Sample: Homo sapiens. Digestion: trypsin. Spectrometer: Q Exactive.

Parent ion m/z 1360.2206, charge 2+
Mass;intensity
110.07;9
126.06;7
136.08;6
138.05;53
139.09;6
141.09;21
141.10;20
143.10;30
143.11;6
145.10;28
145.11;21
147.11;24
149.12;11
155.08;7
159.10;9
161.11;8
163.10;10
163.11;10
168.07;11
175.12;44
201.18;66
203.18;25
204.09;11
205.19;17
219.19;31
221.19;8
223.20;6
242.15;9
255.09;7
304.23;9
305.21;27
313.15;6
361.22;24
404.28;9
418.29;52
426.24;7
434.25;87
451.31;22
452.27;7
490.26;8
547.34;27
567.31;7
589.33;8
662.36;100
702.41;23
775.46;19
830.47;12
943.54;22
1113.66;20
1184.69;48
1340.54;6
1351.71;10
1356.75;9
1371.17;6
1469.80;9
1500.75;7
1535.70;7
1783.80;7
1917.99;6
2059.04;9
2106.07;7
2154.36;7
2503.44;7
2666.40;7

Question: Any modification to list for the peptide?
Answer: Yes. The peptide carries the following: an iTRAQ 8-plex tag on the N-terminus and carbamidomethylation on C8.

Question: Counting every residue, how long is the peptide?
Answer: Length: 22 residues.

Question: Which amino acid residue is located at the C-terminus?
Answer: Arginine, R.

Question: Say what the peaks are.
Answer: {"175.12": "y1", "242.15": "int LQ", "305.21": "whole tag", "361.22": "y3", "434.25": "b1", "490.26": "y4", "547.34": "b2", "589.33": "y5", "662.36": "b3", "702.41": "y6", "775.46": "b4", "830.47": "y7", "943.54": "y8", "1113.66": "y10", "1184.69": "y11", "1351.71": "precursor-NH3++", "1356.75": "y13", "1469.80": "y14", "1535.70": "b11"}

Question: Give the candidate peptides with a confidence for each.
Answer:
1. (+304.21)-ELDLSNNC(+57.02)LGDAGILQLVESVR, 99%

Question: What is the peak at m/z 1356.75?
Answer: m/z: 1356.75 | Ion: y13 | Description: the last 13 residues (GDAGILQLVESVR), charge 1+

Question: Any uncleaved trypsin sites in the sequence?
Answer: There are none.

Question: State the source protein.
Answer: Ribonuclease inhibitor (RNH1, P13489), residues 402 to 423.